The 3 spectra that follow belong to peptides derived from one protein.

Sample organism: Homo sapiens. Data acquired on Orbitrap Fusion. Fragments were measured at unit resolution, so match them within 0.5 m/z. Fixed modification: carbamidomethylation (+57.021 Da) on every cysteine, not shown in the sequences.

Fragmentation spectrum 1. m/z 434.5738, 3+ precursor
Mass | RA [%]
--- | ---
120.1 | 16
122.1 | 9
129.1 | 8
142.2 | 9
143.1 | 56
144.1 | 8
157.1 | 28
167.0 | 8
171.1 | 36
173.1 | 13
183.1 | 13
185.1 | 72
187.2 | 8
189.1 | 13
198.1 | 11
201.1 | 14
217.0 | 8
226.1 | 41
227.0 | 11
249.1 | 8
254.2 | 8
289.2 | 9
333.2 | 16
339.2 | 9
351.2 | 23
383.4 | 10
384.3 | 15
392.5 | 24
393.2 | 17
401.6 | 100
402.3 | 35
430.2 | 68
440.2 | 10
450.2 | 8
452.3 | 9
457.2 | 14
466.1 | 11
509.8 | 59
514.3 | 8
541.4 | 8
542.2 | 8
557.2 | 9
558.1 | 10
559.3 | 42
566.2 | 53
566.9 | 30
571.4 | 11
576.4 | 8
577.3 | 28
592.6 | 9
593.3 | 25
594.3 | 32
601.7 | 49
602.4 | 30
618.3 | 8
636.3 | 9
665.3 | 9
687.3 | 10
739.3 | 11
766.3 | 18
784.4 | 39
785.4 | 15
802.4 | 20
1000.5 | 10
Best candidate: VALSEPQPER[Label:13C(6)15N(4)]R[Label:13C(6)15N(4)]
Posterior probability: 99%
Labelled peaks:
143.1	a2
171.1	b2
185.1	y1
289.2	y4++
333.2	y2-H2O
351.2	y2
401.6	y6++ or y10+++
466.1	y7++
509.8	y8++
559.3	b10++
566.2	y9++
577.3	y4
601.7	y10++
687.3	y5-H2O
802.4	y6
1000.5	y8-H2O

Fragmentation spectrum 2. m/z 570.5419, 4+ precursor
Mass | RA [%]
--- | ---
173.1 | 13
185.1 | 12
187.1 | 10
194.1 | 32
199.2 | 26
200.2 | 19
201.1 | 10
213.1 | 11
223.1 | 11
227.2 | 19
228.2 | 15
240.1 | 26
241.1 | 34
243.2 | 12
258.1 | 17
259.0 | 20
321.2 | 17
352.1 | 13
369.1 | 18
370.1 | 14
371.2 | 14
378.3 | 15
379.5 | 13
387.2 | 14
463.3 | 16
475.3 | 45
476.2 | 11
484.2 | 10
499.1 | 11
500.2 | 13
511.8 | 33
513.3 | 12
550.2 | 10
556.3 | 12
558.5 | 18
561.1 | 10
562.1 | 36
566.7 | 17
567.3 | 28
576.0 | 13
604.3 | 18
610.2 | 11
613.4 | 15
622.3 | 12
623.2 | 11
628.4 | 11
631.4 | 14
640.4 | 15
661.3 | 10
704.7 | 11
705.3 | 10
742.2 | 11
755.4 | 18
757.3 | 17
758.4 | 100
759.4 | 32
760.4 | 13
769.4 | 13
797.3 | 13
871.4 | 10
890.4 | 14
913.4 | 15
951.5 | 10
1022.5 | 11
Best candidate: ILEQEEEEEQAGK[Label:13C(6)15N(2)]PGEPSK[Label:13C(6)15N(2)]K[Label:13C(6)15N(2)]
Posterior probability: 99%
Labelled peaks:
199.2	a2
227.2	b2
378.3	y3
475.3	y4
476.2	y4 M+1
484.2	b4
511.8	y10++
576.0	y11++
604.3	y5
640.4	y12++
661.3	y6
705.3	y13++
758.4	y7
759.4	y7 M+1
769.4	y14++
871.4	b7
951.5	y9
1022.5	y10

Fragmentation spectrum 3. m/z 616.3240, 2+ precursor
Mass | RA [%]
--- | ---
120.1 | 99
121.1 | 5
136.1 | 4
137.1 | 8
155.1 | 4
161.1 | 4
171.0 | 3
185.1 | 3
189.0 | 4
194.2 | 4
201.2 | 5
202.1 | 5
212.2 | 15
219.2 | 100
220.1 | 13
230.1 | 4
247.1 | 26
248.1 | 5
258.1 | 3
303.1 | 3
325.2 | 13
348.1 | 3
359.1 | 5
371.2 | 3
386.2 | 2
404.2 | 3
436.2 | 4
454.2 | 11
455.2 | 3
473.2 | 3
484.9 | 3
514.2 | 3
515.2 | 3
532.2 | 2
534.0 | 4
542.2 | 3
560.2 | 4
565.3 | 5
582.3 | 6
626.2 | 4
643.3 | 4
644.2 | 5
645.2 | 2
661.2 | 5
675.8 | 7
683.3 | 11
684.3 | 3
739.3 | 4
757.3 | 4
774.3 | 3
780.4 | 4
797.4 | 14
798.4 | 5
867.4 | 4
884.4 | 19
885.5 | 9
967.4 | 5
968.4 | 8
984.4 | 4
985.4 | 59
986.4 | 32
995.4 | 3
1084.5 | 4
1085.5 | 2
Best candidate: FVTSNTQELGK[Label:13C(6)15N(2)]
Posterior probability: 99%
Labelled peaks:
137.1	y1-H2O
155.1	y1
194.2	y2-H2O
212.2	y2
219.2	a2
247.1	b2
325.2	y3
348.1	b3
436.2	y4-H2O
454.2	y4
455.2	y4 M+1
532.2	b5-NH3
565.3	y5-NH3
582.3	y5
683.3	y6
684.3	y6 M+1
780.4	y7-NH3
797.4	y7
798.4	y7 M+1
867.4	y8-NH3
884.4	y8
885.5	y8 M+1
967.4	y9-H2O
968.4	y9-NH3
985.4	y9
986.4	y9 M+1
1084.5	y10
1085.5	y10 M+1

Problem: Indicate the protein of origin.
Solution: Serrate RNA effector molecule homolog (SRRT, Q9BXP5).

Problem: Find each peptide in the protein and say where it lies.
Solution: ILEQEEEEEQAGKPGEPSKK (267-286), VALSEPQPERR (450-460), FVTSNTQELGK (700-710).

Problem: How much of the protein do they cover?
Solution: The sequence coverage is 42 of 876 residues, equal to 5%.